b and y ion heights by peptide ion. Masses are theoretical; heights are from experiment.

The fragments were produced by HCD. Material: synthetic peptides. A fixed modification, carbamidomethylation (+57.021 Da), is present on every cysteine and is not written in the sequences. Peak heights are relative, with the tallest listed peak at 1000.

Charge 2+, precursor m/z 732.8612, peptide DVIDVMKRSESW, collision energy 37
205.097[1000] y1 / 215.103[771] b2 / 292.129[365] y2 / 443.214[198] b4
569.271[142] y9 2+ / 664.305[156] y5 / 792.400[303] y6 / 923.440[649] y7
1022.509[463] y8 / 1137.536[850] y9 / 1250.620[331] y10

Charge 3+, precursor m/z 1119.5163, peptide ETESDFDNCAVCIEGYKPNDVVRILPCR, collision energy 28
175.119[128] y1 / 231.098[136] b2 / 360.140[49] b3 / 407.739[29] y6 2+
432.202[142] y3 / 457.274[29] y7 2+ / 506.808[307] y8 2+ / 545.286[60] y4
562.199[85] b5 / 564.321[37] y9 2+ / 621.343[46] y10 2+ / 658.370[48] y5
669.869[1000] y11 2+ / 709.268[24] b6 / 733.917[385] y12 2+ / 815.448[106] y13 2+
824.294[34] b7 / 843.959[733] y14 2+ / 908.480[594] y15 2+ / 938.337[20] b8
965.022[283] y16 2+ / 1012.608[117] y8 / 1045.038[940] y17 2+ / 1094.572[424] y18 2+
1130.090[367] y19 2+ / 1169.405[25] b10 / 1210.106[221] y20 2+ / 1267.127[348] y21 2+
1324.641[288] y22 2+ / 1338.731[22] y11 / 1398.175[163] y23 2+ / 1455.688[134] y24 2+
1499.204[137] y25 2+ / 1563.726[65] y26 2+

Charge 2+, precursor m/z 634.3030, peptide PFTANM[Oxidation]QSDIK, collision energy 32
147.113[429] y1 / 245.128[821] b2 / 260.197[685] y2 / 346.176[323] b3
375.224[148] y3 / 417.213[78] b4 / 426.200[42] y7 2+ / 461.719[13] y8 2+
462.256[235] y4 / 512.242[36] y9 2+ / 531.256[54] b5 / 585.777[45] y10 2+
590.314[146] y5 / 678.292[46] b6 / 737.350[126] y6 / 806.350[76] b7
851.393[327] y7 / 922.430[402] y8 / 1008.409[291] b9 / 1023.478[1000] y9
1121.493[12] b10 / 1170.546[351] y10

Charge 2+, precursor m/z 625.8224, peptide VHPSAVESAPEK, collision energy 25
147.113[6] y1 / 237.135[753] b2 / 276.155[2] y2 / 334.187[4] b3
373.208[27] y3 / 421.219[3] b4 / 444.245[4] y4 / 492.257[5] b5
507.759[85] y10 2+ / 531.277[14] y5 / 576.288[75] y11 2+ / 591.325[4] b6
660.320[9] y6 / 720.367[5] b7 / 759.388[10] y7 / 807.400[2] b8
830.425[10] y8 / 878.437[12] b9 / 917.457[18] y9 / 1014.510[1000] y10
1104.532[6] b11

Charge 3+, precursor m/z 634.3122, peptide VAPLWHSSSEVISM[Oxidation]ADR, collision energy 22
171.113[264] b2 / 175.119[39] y1 / 268.166[10] b3 / 290.146[34] y2
298.129[96] y5 2+ / 354.671[134] y6 2+ / 361.183[61] y3 / 404.205[36] y7 2+
508.218[80] y4 / 512.242[253] y9 2+ / 547.767[101] b10 2+ / 595.250[502] y5
597.301[185] b11 2+ / 653.843[46] b12 2+ / 667.804[22] y12 2+ / 697.359[12] b13 2+
708.334[287] y6 / 760.844[80] y13 2+ / 770.877[12] b14 2+ / 807.403[77] y7
817.386[30] y14 2+ / 863.909[13] b16 2+ / 865.912[1000] y15 2+ / 901.431[60] y16 2+
936.445[17] y8 / 1023.478[111] y9 / 1094.526[53] b10 / 1193.595[67] b11
1306.679[12] b12

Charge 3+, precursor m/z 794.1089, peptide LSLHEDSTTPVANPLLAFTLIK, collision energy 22
147.113[101] y1 / 260.197[52] y2 / 373.281[41] y3 / 451.266[16] b4
474.329[65] y4 / 492.735[67] b9 2+ / 508.331[728] y9 2+ / 541.262[144] b10 2+
565.353[273] y10 2+ / 580.309[28] b5 / 590.796[441] b11 2+ / 600.871[56] y11 2+
621.397[159] y5 / 626.314[542] b12 2+ / 683.336[492] b13 2+ / 692.434[336] y6
695.336[16] b6 / 698.932[805] y13 2+ / 731.862[102] b14 2+ / 749.456[23] y14 2+
805.518[269] y7 / 844.946[103] b16 2+ / 880.465[58] b17 2+ / 883.416[49] b8
918.602[134] y8 / 984.463[524] b9 / 1015.655[1000] y9 / 1117.607[24] b21 2+
1129.698[337] y10 / 1180.584[173] b11 / 1200.735[208] y11 / 1251.622[156] b12
1299.803[33] y12 / 1365.664[215] b13 / 1396.856[85] y13

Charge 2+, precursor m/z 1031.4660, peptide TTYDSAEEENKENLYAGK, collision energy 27
147.113[128] y1 / 203.103[248] b2 / 204.134[751] y2 / 275.171[1000] y3
438.235[658] y4 / 481.193[183] b4 / 551.319[157] y5 / 568.225[112] b5
639.262[137] b6 / 647.817[99] y11 2+ / 665.362[210] y6 / 747.857[127] y13 2+
756.310[123] b13 2+ / 768.305[229] b7 / 791.373[795] y14 2+ / 794.404[254] y7
812.852[113] b14 2+ / 848.887[365] y15 2+ / 894.384[77] b15 2+ / 897.347[144] b8
922.499[137] y8 / 930.418[654] y16 2+ / 980.942[113] y17 2+ / 1026.390[139] b9
1036.542[386] y9 / 1165.585[372] y10 / 1294.627[345] y11 / 1397.570[118] b12
1423.670[354] y12 / 1494.707[254] y13 / 1511.613[153] b13 / 1581.739[167] y14
1624.697[205] b14 / 1696.766[111] y15 / 1787.761[181] b15 / 1858.798[135] b16
1859.829[170] y16